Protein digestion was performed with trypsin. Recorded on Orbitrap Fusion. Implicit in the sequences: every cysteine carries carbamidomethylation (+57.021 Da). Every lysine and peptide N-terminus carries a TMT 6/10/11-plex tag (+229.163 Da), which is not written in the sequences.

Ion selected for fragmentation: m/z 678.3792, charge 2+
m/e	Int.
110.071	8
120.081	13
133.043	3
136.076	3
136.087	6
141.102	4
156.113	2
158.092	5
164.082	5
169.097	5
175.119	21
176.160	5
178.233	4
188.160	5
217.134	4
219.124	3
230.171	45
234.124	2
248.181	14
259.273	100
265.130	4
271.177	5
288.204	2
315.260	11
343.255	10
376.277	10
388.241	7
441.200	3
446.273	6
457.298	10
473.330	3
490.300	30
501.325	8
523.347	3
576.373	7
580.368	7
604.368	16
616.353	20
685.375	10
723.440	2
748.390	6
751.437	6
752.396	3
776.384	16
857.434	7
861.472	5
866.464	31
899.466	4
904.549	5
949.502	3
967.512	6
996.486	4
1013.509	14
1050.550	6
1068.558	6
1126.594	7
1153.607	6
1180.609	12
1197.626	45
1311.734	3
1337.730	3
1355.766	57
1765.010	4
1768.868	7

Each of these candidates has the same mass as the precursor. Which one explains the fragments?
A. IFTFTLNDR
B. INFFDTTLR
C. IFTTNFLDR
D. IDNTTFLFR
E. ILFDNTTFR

Best fit: B
Matched b and y ions: 3 for A, 13 for B, 3 for C, 3 for D and 3 for E.

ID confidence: secure
Ion assignments:
230.171	whole tag
866.464	b5
490.300	y4
175.119	y1
604.368	b3
1013.509	y8
120.081	immonium F
315.260	a1
343.255	b1
457.298	b2
576.373	a3
967.512	b6
751.437	b4
1068.558	b7
1050.550	b7-H2O
158.092	y1-NH3
271.177	y2-NH3
996.486	y8-NH3
899.466	y7
949.502	b6-H2O
752.396	y6
288.204	y2
723.440	a4